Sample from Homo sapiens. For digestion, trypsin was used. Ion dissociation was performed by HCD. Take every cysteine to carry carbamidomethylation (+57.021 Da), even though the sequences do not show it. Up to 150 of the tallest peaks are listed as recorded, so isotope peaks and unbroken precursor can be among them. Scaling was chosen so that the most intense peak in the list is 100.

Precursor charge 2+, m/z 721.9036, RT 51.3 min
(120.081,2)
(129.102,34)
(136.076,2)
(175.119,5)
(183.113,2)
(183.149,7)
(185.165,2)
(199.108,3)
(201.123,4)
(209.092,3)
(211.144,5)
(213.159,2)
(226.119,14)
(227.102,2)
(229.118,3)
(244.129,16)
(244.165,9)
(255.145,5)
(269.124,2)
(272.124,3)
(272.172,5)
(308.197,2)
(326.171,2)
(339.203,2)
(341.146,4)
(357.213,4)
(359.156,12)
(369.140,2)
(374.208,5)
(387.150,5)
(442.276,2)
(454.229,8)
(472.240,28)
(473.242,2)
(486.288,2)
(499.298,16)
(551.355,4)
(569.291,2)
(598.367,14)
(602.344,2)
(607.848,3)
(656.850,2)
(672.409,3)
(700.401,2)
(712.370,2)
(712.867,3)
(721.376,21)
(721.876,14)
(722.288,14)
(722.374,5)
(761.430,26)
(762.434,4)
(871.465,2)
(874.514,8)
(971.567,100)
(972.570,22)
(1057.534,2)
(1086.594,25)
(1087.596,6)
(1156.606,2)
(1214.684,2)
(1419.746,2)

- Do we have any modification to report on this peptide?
  No.

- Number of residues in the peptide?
  Residues: 13.

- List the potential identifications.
  1. LDKDPIYVGGLPR (0.99)

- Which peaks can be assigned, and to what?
  136.076: imm Y; 175.119: y(1); 183.149: int PI-CO; 201.123: a(2); 211.144: int PI; 229.118: b(2); 244.129: int DK; 255.145: y(2)-NH3; 272.172: y(2); 326.171: int DPI; 339.203: b(3)-H2O; 357.213: b(3); 359.156: int DKD; 374.208: int PIY; 442.276: y(4); 454.229: b(4)-H2O; 472.240: b(4); 473.242: b(4)+i; 486.288: y(9)^2; 499.298: y(5); 569.291: b(5); 598.367: y(6); 607.848: y(11)^2; 656.850: y(12)-NH3^2; 761.430: y(7); 762.434: y(7)+i; 874.514: y(8); 971.567: y(9); 972.570: y(9)+i; 1086.594: y(10); 1087.596: y(10)+i; 1214.684: y(11)

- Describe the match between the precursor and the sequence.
  The deviation from the calculated m/z of 721.9037 is -0.2 ppm.

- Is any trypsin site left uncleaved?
  The sequence shows 1: after K3.

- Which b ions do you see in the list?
  b2, b3, b4 and b5.